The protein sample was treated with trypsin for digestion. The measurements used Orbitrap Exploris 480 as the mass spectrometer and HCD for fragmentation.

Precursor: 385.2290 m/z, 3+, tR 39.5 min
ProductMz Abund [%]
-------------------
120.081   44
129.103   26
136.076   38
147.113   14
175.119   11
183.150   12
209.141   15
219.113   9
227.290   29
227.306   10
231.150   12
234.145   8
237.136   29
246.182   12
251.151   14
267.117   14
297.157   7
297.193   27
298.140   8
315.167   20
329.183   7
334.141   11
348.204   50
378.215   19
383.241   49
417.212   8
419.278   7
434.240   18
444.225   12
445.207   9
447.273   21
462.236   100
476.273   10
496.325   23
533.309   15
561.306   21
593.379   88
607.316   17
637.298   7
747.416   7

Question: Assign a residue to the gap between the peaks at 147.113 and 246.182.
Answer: They sit 99.069 apart, and that matches valine (V) (residue mass 99.068).

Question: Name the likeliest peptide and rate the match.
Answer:
#1 KGEFVPLHVK (very high, 99%)

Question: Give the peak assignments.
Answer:
  120.081 Imm-F
  129.103 y1-H2O
  147.113 y1
  209.141 int. HV-CO
  237.136 int. HV
  246.182 y2
  251.151 int. LH
  297.157 b3-H2O
  297.193 y5++
  298.140 b3-NH3
  315.167 b3
  334.141 int. GEF
  348.204 int. PLH
  383.241 y3
  434.240 a4
  444.225 b4-H2O
  445.207 b4-NH3
  447.273 int. VPLH
  462.236 b4
  476.273 y8-NH3++
  496.325 y4
  533.309 a5
  561.306 b5
  593.379 y5

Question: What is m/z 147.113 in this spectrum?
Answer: m/z 147.113 = y1; the last residue (K), charge 1+.

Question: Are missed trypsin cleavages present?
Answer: The missed-cleavage count is 1, with no cut after K1.

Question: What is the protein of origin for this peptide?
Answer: Histone deacetylase HDT1 (HDT1, Q9FVE6), residues 38 to 47; the same sequence is also encoded elsewhere (other genes: 4).

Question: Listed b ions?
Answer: b3, b4 and b5.